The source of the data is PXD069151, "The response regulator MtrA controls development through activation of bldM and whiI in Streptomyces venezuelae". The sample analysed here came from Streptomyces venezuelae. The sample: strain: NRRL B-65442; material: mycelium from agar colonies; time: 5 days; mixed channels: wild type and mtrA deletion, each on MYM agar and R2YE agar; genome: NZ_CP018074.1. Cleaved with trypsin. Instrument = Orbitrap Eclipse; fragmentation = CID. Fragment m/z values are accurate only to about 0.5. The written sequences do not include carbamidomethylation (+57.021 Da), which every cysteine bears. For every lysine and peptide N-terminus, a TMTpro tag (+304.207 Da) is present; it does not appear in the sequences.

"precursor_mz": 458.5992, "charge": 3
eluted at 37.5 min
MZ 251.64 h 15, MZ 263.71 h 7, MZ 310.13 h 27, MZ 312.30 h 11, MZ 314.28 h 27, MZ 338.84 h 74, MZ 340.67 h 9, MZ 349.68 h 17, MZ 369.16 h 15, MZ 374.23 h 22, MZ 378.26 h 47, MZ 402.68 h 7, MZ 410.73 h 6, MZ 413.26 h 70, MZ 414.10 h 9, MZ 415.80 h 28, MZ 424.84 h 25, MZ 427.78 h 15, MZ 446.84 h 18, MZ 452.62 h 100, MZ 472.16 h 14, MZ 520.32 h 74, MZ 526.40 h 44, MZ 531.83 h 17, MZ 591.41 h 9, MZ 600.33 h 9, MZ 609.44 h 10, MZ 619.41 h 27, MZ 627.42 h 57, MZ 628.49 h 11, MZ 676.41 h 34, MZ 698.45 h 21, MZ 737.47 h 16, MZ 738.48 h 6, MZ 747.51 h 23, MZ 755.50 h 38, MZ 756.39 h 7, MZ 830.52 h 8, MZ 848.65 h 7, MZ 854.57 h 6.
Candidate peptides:
- SQVGATITHR	0.99
Share of listed intensity explained: 88%; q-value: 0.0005
Ions assigned:
312.30,y2
413.26,y3
526.40,y4
263.71,y4^2+
627.42,y5
314.28,y5^2+
698.45,y6
349.68,y6^2+
755.50,y7
378.26,y7^2+
854.57,y8
427.78,y8^2+
520.32,b2
619.41,b3
676.41,b4
338.84,b4^2+
747.51,b5
374.23,b5^2+
848.65,b6
424.84,b6^2+
531.83,b8^2+
600.33,b9^2+
609.44,y5-H2O
737.47,y7-H2O
830.52,b6-H2O
415.80,b6-H2O^2+
591.41,a3 or b9-H2O^2+
452.62,p-H2O^3+
414.10,y3 isotope
628.49,y5 isotope
756.39,y7 isotope